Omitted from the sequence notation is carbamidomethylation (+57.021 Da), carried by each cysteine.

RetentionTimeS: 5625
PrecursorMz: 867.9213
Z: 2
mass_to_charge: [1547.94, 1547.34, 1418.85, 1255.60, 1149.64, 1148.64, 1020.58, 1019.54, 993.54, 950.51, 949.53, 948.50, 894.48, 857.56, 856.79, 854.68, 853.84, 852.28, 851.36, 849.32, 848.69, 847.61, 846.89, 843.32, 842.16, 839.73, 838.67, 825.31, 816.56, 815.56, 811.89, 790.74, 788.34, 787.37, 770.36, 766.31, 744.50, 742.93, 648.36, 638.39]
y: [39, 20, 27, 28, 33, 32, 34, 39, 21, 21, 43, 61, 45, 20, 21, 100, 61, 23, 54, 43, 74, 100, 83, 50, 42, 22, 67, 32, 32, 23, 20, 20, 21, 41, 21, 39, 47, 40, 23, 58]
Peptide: (carb)-ALDMLEASPVQGFDAK [very low, 25%]
Precursor neutral mass: 1733.828 Da
Fragment assignments: 948.50 is y(9); 1019.54 is y(10); 1148.64 is y(11); 787.37 is b(7); 1255.60 is b(12); 648.36 is y(6)-17; 770.36 is b(7)-17; 788.34 is b(7) isotope; 949.53 is y(9) isotope

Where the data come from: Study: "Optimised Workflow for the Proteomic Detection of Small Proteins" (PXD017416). Biological source: Bacillus subtilis subsp. subtilis str. 168. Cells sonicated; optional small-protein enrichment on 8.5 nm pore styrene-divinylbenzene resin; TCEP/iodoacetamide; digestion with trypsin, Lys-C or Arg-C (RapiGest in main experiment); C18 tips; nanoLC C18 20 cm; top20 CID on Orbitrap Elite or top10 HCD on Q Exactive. The proteins underwent trypsin digestion. The fragments were produced by CID. Fragment m/z values are accurate only to about 0.5.